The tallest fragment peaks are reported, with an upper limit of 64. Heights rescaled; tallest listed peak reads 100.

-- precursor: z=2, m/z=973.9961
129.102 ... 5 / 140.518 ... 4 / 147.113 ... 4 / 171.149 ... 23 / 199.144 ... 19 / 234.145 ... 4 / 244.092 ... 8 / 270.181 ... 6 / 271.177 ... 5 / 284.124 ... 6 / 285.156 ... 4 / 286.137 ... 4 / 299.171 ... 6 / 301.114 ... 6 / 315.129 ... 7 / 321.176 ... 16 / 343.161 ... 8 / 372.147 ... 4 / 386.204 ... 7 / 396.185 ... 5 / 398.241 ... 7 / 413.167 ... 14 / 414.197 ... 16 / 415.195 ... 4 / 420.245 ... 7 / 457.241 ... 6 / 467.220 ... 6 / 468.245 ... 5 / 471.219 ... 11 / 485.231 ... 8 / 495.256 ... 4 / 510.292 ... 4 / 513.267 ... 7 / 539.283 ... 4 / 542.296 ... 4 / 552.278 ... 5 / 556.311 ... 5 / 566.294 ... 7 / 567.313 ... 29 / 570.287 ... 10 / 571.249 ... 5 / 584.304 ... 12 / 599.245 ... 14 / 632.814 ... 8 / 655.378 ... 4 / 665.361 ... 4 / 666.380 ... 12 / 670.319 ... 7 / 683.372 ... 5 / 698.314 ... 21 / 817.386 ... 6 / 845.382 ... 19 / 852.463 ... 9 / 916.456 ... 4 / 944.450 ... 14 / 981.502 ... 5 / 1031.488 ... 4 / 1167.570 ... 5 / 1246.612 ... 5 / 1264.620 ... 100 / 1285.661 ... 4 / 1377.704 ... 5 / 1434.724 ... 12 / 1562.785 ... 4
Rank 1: VVADGAGLPGEEWVFVSSK (confidence 99%)
Mods: none; Elemental formula: C89H135N21O28; Mass error: -0.5 ppm; Share of listed intensity explained: 70%; Source protein: GDP-L-fucose synthase (Gfus, P23591); Protein's organism: Mus musculus; Stretches of unproven order: G5-A6, G10-E11
Marked peaks:
129.102 ... 5 [y1-18] / 140.518 ... 4 [?] / 147.113 ... 4 [y1] / 171.149 ... 23 [a2] / 199.144 ... 19 [b2] / 234.145 ... 4 [y2] / 244.092 ... 8 [internal-ADG] / 270.181 ... 6 [b3] / 271.177 ... 5 [?] / 284.124 ... 6 [internal-PGE] / 285.156 ... 4 [?] / 286.137 ... 4 [internal-VAD] / 299.171 ... 6 [internal-GAGL] / 301.114 ... 6 [internal-DGAG] / 315.129 ... 7 [internal-ADGA] / 321.176 ... 16 [y3] / 343.161 ... 8 [internal-VADG] / 372.147 ... 4 [?] / 386.204 ... 7 [?] / 396.185 ... 5 [?] / 398.241 ... 7 [?] / 413.167 ... 14 [internal-PGEE] / 414.197 ... 16 [?] / 415.195 ... 4 [internal-EWV] / 420.245 ... 7 [y4] / 457.241 ... 6 [?] / 467.220 ... 6 [?] / 468.245 ... 5 [?] / 471.219 ... 11 [?] / 485.231 ... 8 [?] / 495.256 ... 4 [b6-18] / 510.292 ... 4 [?] / 513.267 ... 7 [b6] / 539.283 ... 4 [?] / 542.296 ... 4 [a7] / 552.278 ... 5 [b7-18] / 556.311 ... 5 [?] / 566.294 ... 7 [?] / 567.313 ... 29 [y5] / 570.287 ... 10 [b7] / 571.249 ... 5 [?] / 584.304 ... 12 [?] / 599.245 ... 14 [internal-PGEEW] / 632.814 ... 8 [y11^2] / 655.378 ... 4 [a8] / 665.361 ... 4 [b8-18] / 666.380 ... 12 [y6] / 670.319 ... 7 [?] / 683.372 ... 5 [b8] / 698.314 ... 21 [internal-PGEEWV] / 817.386 ... 6 [?] / 845.382 ... 19 [?] / 852.463 ... 9 [y7] / 916.456 ... 4 [?] / 944.450 ... 14 [?] / 981.502 ... 5 [y8] / 1031.488 ... 4 [?] / 1167.570 ... 5 [y10] / 1246.612 ... 5 [y11-18] / 1264.620 ... 100 [y11] / 1285.661 ... 4 [?] / 1377.704 ... 5 [y12] / 1434.724 ... 12 [y13] / 1562.785 ... 4 [y15]

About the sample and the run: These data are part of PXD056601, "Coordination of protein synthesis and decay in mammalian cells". The sample comes from Mus musculus. Enzyme: trypsin. Fragmentation by HCD; spectra measured on Orbitrap Exploris 480.